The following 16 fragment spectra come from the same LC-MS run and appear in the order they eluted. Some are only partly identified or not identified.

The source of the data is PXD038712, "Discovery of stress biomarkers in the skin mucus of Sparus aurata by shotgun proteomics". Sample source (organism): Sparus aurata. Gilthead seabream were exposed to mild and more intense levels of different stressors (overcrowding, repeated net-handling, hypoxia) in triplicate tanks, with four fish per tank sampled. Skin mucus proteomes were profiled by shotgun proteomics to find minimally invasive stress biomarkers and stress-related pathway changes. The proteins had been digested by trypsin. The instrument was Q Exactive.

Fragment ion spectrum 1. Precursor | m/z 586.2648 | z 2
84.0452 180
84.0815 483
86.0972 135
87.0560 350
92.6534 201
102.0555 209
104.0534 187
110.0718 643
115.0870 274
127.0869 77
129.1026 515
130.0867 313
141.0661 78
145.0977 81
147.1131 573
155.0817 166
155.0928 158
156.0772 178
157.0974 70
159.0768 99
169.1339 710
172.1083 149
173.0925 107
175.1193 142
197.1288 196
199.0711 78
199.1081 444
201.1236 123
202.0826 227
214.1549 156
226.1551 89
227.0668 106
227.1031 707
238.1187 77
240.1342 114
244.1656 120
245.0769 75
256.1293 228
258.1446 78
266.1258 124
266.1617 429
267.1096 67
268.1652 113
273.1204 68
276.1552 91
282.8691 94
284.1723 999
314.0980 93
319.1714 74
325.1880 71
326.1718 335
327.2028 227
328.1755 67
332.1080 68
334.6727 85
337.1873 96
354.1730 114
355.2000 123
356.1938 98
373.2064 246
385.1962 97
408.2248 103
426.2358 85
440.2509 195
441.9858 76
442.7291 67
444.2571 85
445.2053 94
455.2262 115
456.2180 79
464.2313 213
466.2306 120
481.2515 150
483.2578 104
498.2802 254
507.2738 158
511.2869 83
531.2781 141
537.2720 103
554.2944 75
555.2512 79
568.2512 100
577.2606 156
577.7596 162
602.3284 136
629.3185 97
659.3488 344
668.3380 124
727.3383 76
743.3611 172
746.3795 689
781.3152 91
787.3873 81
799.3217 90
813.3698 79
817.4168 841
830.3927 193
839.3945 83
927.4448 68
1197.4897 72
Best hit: EDSATHGTPEK [99%]
Error: -0.2 ppm | Bonds covered: 8 of 10 | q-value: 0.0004
Annotated peaks: {"84.0452": "immonium E-H2O", "84.0815": "immonium K-NH3", "102.0555": "a1", "110.0718": "immonium H", "129.1026": "y1-H2O", "130.0867": "y1-NH3", "147.1131": "y1", "227.0668": "b2-H2O", "238.1187": "internal GTP-H2O", "245.0769": "b2", "256.1293": "internal GTP", "258.1446": "y2-H2O", "276.1552": "y2", "314.0980": "b3-H2O", "332.1080": "b3", "334.6727": "y6^2", "355.2000": "y3-H2O", "373.2064": "y3", "385.1962": "y7^2", "455.2262": "y9-H2O^2", "464.2313": "y9^2", "531.2781": "y5", "577.2606": "precursor-H2O^2", "577.7596": "precursor-H2O^2 M+1", "668.3380": "y6", "781.3152": "b8-H2O", "799.3217": "b8", "927.4448": "y9"}

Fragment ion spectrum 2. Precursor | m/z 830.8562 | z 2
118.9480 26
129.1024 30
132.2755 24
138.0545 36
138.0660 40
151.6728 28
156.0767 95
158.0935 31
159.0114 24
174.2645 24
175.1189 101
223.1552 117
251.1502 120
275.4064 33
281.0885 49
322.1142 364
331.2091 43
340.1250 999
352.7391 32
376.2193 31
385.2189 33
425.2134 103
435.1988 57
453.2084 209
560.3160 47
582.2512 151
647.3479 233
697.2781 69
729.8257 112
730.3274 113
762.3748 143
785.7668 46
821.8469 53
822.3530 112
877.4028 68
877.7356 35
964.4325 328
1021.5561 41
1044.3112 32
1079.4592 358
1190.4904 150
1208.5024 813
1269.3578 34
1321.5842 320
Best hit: SDHIEDSDDSSAAGVR [75%]
Annotated peaks: {"158.0935": "y1-NH3", "175.1189": "y1", "223.1552": "internal HI-CO", "251.1502": "internal HI", "322.1142": "b3-H2O", "331.2091": "y3", "340.1250": "b3", "385.2189": "y4-NH3", "425.2134": "a4", "435.1988": "b4-H2O", "453.2084": "b4", "560.3160": "y6", "582.2512": "b5", "647.3479": "y7", "697.2781": "b6", "729.8257": "y14^2", "730.3274": "y14^2 M+1", "762.3748": "y8", "821.8469": "precursor-H2O^2", "877.4028": "y9", "964.4325": "y10", "1079.4592": "y11", "1190.4904": "y12-H2O", "1208.5024": "y12", "1321.5842": "y13"}

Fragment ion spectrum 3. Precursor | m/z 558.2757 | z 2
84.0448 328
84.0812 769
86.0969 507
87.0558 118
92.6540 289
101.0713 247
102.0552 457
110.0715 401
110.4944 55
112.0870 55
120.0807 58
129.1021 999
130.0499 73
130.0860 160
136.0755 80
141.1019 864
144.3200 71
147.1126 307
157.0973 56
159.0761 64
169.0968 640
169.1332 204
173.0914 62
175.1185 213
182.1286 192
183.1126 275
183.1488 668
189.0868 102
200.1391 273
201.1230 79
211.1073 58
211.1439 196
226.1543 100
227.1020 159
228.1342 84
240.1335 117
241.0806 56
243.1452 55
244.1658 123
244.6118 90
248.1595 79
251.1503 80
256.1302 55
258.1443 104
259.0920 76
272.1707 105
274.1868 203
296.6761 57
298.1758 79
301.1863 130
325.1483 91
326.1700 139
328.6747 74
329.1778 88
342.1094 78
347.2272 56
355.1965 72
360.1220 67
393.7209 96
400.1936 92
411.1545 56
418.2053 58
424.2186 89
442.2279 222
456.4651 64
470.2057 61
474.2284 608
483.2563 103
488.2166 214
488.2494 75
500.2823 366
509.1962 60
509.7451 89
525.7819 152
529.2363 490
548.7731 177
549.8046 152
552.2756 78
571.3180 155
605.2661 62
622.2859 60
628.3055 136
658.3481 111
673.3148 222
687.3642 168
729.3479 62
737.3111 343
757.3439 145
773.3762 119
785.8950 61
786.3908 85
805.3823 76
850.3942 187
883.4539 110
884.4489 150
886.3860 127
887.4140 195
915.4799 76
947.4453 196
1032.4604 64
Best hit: QVNDSAPEVR at M+1 [85%]
Bonds covered: 7 of 9 | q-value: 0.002
Annotated peaks: {"84.0448": "immonium E-H2O", "87.0558": "immonium N", "101.0713": "a1", "102.0552": "immonium E", "112.0870": "immonium R-NH3", "175.1185": "y1", "200.1391": "a2", "211.1073": "b2-NH3", "228.1342": "b2", "274.1868": "y2", "325.1483": "b3-NH3", "483.2563": "y4-NH3", "500.2823": "y4", "548.7731": "precursor-H2O^2", "571.3180": "y5", "658.3481": "y6", "773.3762": "y7", "887.4140": "y8"}

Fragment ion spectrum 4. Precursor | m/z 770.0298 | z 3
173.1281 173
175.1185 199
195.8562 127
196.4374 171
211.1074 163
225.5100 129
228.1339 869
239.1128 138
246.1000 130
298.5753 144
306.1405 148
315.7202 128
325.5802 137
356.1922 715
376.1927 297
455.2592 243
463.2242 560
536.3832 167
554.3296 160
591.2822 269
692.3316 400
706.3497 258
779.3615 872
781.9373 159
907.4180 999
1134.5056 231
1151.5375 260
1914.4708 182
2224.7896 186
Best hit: VQQVVSDGDTQSRQ[Deamidated]STQSSNR [65%] or VQQVVSDGDTQ[Deamidated]SRQSTQSSNR [20%]
Annotated peaks under the best match: {"175.1185": "y1", "211.1074": "b2-NH3", "228.1339": "b2", "356.1922": "b3", "376.1927": "y3", "455.2592": "b4", "463.2242": "y4", "554.3296": "b5", "591.2822": "y5", "692.3316": "y6", "779.3615": "y7", "1134.5056": "y10-NH3", "1151.5375": "y10"}

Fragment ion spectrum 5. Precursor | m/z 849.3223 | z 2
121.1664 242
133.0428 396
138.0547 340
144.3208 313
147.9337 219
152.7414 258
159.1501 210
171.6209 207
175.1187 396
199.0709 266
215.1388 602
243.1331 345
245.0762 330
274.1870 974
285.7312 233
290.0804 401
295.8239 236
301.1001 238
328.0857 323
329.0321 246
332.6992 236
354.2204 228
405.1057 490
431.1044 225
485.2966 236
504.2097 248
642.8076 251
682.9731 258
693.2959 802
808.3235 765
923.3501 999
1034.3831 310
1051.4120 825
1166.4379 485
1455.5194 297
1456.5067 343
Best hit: IEC[Carbamidomethyl]EDQN[Deamidated]DGSC[Carbamidomethyl]DVR [99%]
Error: -0.3 ppm | Bonds covered: 8 of 13 | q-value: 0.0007
Annotated peaks: {"133.0428": "immonium C(cam)", "175.1187": "y1", "215.1388": "a2", "243.1331": "b2", "245.0762": "internal ED", "274.1870": "y2", "290.0804": "internal EC[Carbamidomethyl]", "405.1057": "internal C[Carbamidomethyl]ED", "693.2959": "y6", "808.3235": "y7", "923.3501": "y8", "1034.3831": "y9-NH3", "1051.4120": "y9", "1166.4379": "y10", "1455.5194": "y12"}

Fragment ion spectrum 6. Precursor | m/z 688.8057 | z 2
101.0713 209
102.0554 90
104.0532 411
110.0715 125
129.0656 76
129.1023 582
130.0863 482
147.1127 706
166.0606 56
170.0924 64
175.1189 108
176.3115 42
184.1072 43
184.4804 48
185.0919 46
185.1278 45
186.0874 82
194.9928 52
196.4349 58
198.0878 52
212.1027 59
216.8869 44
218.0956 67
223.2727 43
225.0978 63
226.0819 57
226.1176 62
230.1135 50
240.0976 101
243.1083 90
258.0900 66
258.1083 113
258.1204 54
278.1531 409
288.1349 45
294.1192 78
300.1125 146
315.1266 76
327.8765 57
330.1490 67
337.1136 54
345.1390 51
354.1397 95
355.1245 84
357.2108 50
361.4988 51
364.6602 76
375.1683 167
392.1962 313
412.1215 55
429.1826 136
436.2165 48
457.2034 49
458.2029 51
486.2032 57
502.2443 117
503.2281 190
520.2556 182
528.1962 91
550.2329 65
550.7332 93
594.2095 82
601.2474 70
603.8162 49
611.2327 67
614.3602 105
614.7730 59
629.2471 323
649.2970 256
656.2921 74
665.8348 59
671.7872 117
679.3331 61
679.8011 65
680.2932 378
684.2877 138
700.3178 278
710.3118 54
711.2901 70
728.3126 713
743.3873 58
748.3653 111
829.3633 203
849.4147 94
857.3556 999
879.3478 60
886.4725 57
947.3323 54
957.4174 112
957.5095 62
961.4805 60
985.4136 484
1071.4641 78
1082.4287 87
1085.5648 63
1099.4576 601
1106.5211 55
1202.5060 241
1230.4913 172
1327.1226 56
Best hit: C[Pyro-carbamidomethyl]RNNTVEQNMK [75%]
Annotated peaks: {"101.0713": "immonium Q", "102.0554": "immonium E", "104.0532": "immonium M", "129.1023": "y1-H2O", "130.0863": "y1-NH3", "147.1127": "y1", "230.1135": "internal EQ-CO", "240.0976": "internal EQ-H2O", "243.1083": "internal QN", "258.1083": "internal EQ", "278.1531": "y2", "300.1125": "b2", "315.1266": "b5^2", "364.6602": "b6^2", "375.1683": "y3-NH3", "392.1962": "y3", "429.1826": "b7^2", "502.2443": "y4-H2O", "503.2281": "y4-NH3", "520.2556": "y4", "528.1962": "b4", "550.2329": "b9^2", "601.2474": "a5", "611.2327": "b5-H2O", "629.2471": "b5", "649.2970": "y5", "679.8011": "precursor-H2O^2", "680.2932": "precursor-NH3^2", "700.3178": "a6", "711.2901": "b6-NH3", "728.3126": "b6", "748.3653": "y6", "829.3633": "a7", "849.4147": "y7", "857.3556": "b7", "957.4174": "a8", "985.4136": "b8", "1071.4641": "a9", "1082.4287": "b9-NH3", "1099.4576": "b9", "1202.5060": "a10", "1230.4913": "b10"}

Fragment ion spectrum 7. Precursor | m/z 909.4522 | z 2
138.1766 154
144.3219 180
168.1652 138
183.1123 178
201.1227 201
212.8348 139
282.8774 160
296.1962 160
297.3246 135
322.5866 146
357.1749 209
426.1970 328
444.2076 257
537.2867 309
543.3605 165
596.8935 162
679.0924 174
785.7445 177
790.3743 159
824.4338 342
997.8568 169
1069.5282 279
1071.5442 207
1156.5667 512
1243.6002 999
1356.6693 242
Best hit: LSSSSLSSSSASTVTSTTK [90%]
Error: -0.2 ppm | Bonds covered: 7 of 18 | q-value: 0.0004
Annotated peaks: {"183.1123": "b2-H2O", "201.1227": "b2", "357.1749": "b4-H2O", "444.2076": "b5-H2O", "537.2867": "y5", "824.4338": "y8", "1069.5282": "y11", "1156.5667": "y12", "1243.6002": "y13", "1356.6693": "y14"}

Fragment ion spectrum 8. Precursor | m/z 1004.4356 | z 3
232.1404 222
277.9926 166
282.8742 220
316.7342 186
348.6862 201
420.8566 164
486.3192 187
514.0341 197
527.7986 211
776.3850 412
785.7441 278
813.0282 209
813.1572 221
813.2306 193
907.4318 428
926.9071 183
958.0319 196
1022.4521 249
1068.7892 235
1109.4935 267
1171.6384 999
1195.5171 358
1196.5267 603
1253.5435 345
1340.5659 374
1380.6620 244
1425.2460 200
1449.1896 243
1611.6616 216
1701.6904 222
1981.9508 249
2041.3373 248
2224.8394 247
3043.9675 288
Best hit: VHPGTTGTEDAEIAEC[Carbamidomethyl]SGSSDMSQDLTGR at M+3 [90%]
Bonds covered: 9 of 28
Annotated peaks: {"232.1404": "y2", "776.3850": "y7", "907.4318": "y8", "1022.4521": "y9", "1109.4935": "y10", "1195.5171": "b12", "1196.5267": "y11", "1253.5435": "y12", "1340.5659": "y13", "1611.6616": "y15-H2O"}

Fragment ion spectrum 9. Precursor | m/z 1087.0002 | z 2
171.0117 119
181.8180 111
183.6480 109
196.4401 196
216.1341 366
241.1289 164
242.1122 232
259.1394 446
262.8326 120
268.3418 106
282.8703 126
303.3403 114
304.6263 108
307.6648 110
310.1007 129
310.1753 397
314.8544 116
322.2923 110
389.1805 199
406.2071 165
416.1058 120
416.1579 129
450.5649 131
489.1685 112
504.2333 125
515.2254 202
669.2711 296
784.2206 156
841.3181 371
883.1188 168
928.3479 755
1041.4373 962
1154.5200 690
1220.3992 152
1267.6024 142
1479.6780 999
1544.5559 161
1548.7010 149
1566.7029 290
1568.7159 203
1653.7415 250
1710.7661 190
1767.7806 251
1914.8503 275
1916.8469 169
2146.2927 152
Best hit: TRFGGSSPDIILSGDDEDYK at M+1 [90%]
Bonds covered: 13 of 19 | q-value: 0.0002
Annotated peaks: {"241.1289": "b2-NH3", "310.1753": "y2", "669.2711": "y5", "841.3181": "y7", "928.3479": "y8", "1041.4373": "y9", "1154.5200": "y10", "1267.6024": "y11", "1479.6780": "y13", "1548.7010": "y14-H2O", "1566.7029": "y14", "1653.7415": "y15", "1710.7661": "y16", "1767.7806": "y17", "1914.8503": "y18"}

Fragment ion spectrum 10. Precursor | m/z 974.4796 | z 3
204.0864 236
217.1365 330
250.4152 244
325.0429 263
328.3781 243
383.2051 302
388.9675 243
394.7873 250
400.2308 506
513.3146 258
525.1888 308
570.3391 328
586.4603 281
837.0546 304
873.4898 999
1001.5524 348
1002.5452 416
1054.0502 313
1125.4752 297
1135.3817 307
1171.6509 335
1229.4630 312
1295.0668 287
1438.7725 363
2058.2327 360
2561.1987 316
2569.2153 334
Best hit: GSSGESGPPGPSGAP[Oxidation]GTSGPLGLQGFVGLPGAR [30%]
Annotated peaks: {"383.2051": "y4-NH3", "400.2308": "y4", "513.3146": "y5", "570.3391": "y6", "873.4898": "y9", "1001.5524": "y10", "1125.4752": "b14", "1171.6509": "y12"}

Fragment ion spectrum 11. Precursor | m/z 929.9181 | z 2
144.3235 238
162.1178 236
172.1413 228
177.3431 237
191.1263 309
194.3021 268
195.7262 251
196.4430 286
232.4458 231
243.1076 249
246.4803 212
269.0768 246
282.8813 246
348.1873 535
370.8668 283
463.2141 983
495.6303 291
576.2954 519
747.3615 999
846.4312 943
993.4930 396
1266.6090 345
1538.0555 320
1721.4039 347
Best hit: SEGDGFC[Carbamidomethyl]LFVGNLN[Deamidated]SNK [85%]
Error: +0.7 ppm | Bonds covered: 7 of 16 | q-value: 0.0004
Annotated peaks: {"348.1873": "y3", "463.2141": "y4", "576.2954": "y5", "747.3615": "y7", "846.4312": "y8", "993.4930": "y9", "1266.6090": "y11"}

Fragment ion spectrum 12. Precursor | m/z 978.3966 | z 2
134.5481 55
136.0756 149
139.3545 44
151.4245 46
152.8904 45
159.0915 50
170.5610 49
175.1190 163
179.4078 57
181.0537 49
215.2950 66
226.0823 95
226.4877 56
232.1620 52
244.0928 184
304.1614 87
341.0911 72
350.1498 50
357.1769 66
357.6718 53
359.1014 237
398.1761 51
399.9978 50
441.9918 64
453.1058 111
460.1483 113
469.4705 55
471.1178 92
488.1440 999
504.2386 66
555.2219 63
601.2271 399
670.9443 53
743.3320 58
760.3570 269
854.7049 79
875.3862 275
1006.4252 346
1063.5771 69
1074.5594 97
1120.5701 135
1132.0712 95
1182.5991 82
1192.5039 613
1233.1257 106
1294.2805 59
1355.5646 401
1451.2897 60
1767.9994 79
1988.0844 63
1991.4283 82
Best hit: C[Carbamidomethyl]TN[Ammonia-loss]ELYWMDQQAEER [75%]
Annotated peaks: {"136.0756": "immonium Y", "159.0915": "immonium W", "175.1190": "y1", "244.0928": "internal DQ", "304.1614": "y2", "341.0911": "b3-H2O", "350.1498": "internal YW", "359.1014": "b3", "460.1483": "a4", "471.1178": "b4-NH3", "488.1440": "b4", "504.2386": "y4", "601.2271": "b5", "743.3320": "y6-NH3", "760.3570": "y6", "875.3862": "y7", "1006.4252": "y8", "1192.5039": "y9", "1355.5646": "y10"}

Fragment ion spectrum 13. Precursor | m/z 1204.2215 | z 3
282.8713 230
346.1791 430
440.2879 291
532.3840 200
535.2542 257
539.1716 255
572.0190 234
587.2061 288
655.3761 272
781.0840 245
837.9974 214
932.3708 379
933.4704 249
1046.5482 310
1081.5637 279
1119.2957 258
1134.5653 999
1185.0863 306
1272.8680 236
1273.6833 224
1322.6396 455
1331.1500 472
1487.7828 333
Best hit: DNADGTYNVEYTPFEN[Deamidated]GVHNVQVLYDNTPVPK [45%] or DNADGTYNVEYTPFENGVHN[Deamidated]VQVLYDNTPVPK [40%]
Annotated peaks under the best match: {"346.1791": "internal TPF", "440.2879": "y4", "655.3761": "y6", "932.3708": "b9-H2O", "933.4704": "y8", "1046.5482": "y9", "1134.5653": "y20^2", "1185.0863": "y21^2", "1273.6833": "y11", "1322.6396": "y23-NH3^2", "1331.1500": "y23^2"}

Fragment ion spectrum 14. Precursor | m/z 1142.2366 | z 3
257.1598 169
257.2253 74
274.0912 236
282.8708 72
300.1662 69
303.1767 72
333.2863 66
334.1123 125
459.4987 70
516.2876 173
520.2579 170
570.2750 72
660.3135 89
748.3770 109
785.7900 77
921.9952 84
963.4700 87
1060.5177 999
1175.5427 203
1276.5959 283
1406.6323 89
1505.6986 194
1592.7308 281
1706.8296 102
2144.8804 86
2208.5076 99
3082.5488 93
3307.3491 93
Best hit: VRAAMFPETLETGTTILSTQTDPSQMTNVQR at M+1 [90%]
Bonds covered: 9 of 30 | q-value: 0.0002
Annotated peaks: {"300.1662": "y5-H2O^2", "303.1767": "y2", "516.2876": "y4", "570.2750": "internal PETLE", "748.3770": "y6", "963.4700": "y8", "1060.5177": "y9", "1175.5427": "y10", "1276.5959": "y11", "1505.6986": "y13", "1592.7308": "y14"}

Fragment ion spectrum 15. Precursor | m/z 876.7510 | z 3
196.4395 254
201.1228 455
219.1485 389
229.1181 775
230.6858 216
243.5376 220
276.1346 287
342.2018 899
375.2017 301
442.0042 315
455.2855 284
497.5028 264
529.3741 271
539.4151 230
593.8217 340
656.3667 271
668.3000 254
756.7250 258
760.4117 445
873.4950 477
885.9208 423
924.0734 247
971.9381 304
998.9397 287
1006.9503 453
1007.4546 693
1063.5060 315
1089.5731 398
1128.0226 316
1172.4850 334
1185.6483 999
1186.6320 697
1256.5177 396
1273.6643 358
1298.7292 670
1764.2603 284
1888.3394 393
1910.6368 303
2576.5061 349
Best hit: VFQQLAGDDMEVSPSELMNILNR + a sodium ion in place of a proton (+21.982 Da) (site open) [40%]
Annotated peaks: {"219.1485": "a2", "375.2017": "b3", "593.8217": "y10^2", "760.4117": "y6", "873.4950": "y7", "1006.9503": "y18^2", "1007.4546": "y18^2 M+1", "1063.5060": "y19^2", "1089.5731": "y9", "1186.6320": "y10", "1256.5177": "b11", "1273.6643": "y11"}

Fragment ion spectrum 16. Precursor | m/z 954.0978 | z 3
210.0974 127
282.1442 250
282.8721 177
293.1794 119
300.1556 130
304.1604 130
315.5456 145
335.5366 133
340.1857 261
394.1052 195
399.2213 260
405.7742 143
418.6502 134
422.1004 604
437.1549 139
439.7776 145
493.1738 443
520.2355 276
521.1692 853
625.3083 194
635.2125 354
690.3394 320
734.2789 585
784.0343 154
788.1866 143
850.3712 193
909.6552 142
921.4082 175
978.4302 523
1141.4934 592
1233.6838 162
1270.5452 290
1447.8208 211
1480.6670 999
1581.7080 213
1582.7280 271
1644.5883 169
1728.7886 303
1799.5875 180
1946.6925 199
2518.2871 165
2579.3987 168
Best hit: C[Pyro-carbamidomethyl]DYVNVPTTVFTPLEYGAC[Carbamidomethyl]GLSEER [70%]
Annotated peaks: {"282.1442": "internal PTT-H2O", "300.1556": "internal PTT", "304.1604": "y2", "340.1857": "internal PLE", "394.1052": "a3", "399.2213": "internal VPTT", "422.1004": "b3", "493.1738": "a4", "520.2355": "y4", "521.1692": "b4", "635.2125": "b5", "690.3394": "y6", "734.2789": "b6", "850.3712": "y7", "921.4082": "y8", "978.4302": "y9", "1141.4934": "y10", "1270.5452": "y11", "1480.6670": "y13", "1581.7080": "y14", "1728.7886": "y15"}